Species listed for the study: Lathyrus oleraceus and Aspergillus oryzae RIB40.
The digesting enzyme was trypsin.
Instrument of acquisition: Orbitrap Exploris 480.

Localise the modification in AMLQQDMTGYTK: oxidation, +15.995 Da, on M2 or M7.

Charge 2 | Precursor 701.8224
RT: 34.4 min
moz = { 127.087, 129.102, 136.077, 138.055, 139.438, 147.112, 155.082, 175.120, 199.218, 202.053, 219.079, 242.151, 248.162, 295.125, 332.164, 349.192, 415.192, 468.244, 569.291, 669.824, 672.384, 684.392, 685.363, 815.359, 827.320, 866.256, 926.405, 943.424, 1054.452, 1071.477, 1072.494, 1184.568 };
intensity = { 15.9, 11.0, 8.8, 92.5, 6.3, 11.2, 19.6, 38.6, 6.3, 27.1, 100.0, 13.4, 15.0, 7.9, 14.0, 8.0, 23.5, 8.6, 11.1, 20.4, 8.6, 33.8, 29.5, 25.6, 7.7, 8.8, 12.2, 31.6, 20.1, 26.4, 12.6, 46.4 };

Site: M2. Peptide: AM[+15.9949]LQQDMTGYTK. The evidence from b2 at 219.079, y8 at 943.424 and y10 at 1184.568 fits M2 and not M7.

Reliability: 0.99
Peak labels:
b2	219.079
y10	1184.568
y8	943.424
y9	1071.477
y7	815.359
parent-CH4SO²⁺	669.824
y9-NH3	1054.452
b2-CH4SO	155.082
y2	248.162
b3	332.164
internal LQ	242.151
y1	147.112
y5	569.291
y1-H2O	129.102
imm Y	136.077
y4	468.244